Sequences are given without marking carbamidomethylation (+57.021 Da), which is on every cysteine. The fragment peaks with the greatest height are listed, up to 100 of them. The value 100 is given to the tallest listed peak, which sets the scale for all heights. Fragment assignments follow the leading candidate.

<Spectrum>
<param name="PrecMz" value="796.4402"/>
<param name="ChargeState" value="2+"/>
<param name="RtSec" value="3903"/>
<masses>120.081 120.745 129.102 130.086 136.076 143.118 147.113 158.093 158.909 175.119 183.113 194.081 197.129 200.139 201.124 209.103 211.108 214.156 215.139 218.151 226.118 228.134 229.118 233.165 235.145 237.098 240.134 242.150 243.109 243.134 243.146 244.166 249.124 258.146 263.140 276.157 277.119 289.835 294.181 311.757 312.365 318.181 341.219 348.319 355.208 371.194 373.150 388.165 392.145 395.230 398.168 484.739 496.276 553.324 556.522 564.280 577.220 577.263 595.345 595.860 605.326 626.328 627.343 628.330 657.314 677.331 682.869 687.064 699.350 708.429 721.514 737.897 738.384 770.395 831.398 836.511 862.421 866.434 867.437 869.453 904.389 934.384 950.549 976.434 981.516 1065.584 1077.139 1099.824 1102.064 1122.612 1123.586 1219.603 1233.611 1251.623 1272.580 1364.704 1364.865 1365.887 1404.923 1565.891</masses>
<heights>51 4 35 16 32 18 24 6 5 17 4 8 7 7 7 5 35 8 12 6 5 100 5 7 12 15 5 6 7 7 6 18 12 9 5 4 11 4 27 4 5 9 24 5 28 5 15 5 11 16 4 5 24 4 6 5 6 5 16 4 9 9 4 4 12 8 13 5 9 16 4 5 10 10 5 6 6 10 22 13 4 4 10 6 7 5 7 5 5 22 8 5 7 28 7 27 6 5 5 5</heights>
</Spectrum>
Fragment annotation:
147.11: y1
294.18: y2
395.23: y3
496.28: y4
595.35: y5
708.43: y6
836.51: y7
950.55: y8
1065.58: y9
1122.61: y10
626.33: y11^2+
682.87: y12^2+
228.13: b2
341.22: b3
129.10: y1-H2O
130.09: y1-NH3
737.90: y13-H2O^2+
738.38: y13-NH3^2+
211.11: b2-NH3
866.43: b8-H2O
200.14: a2
183.11: int(VT-H2O)
201.12: int(VT)
214.16: int(QL-CO)
215.14: int(LE-CO)
242.15: int(QL)
243.13: int(LE)
243.15: int(NK)
249.12: int(TF)
371.19: int(QLE)
120.08: immonium F
Likeliest peptide: VQLEGDNKLVTTFK
P(correct): 0.99
Modified residues: none
Formula: C71H118N18O23
Calculated mass: 1590.8617 Da
Precursor error: +2.6 ppm
Backbone bonds with an ion: 12 of 13
Protein match: Fatty acid-binding protein, liver (FABP1, P07148)
Residues: 83-96

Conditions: Species sampled: Homo sapiens. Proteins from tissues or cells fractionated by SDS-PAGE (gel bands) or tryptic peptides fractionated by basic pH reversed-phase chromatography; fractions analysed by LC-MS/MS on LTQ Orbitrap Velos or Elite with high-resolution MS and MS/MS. The sample: clinical group: histologically normal; time: fetal; material: liver; extract: basic reversed-phase peptide fractionation; method: basic reversed-phase fractionation, LTQ Orbitrap Elite; fraction: 16. Fragmentation was carried out by HCD.